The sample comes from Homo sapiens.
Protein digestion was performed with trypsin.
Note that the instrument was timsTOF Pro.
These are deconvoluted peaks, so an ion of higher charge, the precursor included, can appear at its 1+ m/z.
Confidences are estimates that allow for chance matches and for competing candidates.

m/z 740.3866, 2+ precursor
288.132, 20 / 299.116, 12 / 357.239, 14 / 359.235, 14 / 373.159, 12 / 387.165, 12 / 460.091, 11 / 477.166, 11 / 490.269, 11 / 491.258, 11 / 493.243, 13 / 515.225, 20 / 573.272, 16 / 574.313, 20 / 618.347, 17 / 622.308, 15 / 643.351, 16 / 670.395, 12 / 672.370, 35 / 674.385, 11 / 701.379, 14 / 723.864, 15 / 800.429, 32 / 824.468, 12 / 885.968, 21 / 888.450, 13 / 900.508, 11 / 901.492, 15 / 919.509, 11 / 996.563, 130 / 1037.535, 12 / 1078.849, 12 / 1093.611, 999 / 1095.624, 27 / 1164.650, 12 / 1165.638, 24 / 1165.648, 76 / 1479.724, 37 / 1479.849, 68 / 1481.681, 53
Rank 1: EWAPPVQNQALAR
Estimated confidence: 98%
Modified residues: none
Chemical formula: C66H102N20O19
Cleavages seen: 6 of 12
Source protein: Testin (TES, Q9UGI8)
Precursor neutral mass: 1478.759 Da
Labelled peaks: 1093.611 y10, 996.563 y9, 672.370 y6, 800.429 y7, 288.132 a2, 574.313 y11-NH3²⁺, 359.235 y3, 1164.650 y11, 387.165 b3, 490.269 y9-NH3²⁺